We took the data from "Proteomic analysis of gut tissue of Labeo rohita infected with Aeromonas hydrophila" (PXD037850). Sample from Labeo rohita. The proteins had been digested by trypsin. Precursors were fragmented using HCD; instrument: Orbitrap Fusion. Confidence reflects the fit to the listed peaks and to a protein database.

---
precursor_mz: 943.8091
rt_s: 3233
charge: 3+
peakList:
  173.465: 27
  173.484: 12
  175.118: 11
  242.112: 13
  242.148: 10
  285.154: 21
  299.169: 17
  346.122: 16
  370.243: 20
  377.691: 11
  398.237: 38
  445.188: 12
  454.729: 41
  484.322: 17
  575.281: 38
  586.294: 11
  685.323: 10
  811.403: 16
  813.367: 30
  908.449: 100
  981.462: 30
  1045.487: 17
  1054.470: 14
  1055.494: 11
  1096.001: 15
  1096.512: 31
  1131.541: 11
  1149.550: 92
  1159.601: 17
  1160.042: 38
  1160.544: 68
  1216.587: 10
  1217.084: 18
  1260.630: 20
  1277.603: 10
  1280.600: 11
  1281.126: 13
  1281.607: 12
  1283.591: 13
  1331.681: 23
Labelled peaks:
mz,ion
175.118,y(1)
242.112,int(GAP(ox))
242.148,int(IGA)
299.169,int(P(ox)GK)
370.243,a(5)
377.691,y(8)^2
398.237,b(5)
454.729,y(10)^2
575.281,y(13)^2
586.294,y(6)
811.403,y(9)
908.449,y(10)
981.462,y(22)^2
1045.487,y(24)^2
1096.001,y(25)^2
1096.512,y(25)^2 M+1
1131.541,y(26)^2
1149.550,y(13)
1160.042,y(27)^2
1160.544,y(27)^2 M+1
1216.587,y(28)^2
1217.084,y(28)^2 M+1
1277.603,y(15)
1280.600,y(30)^2
Sequences that fit: {"GVIGAIGATGAP(ox)GKDGDVGAP(ox)GAPGPAGPAGER": "35%", "other": "65%"}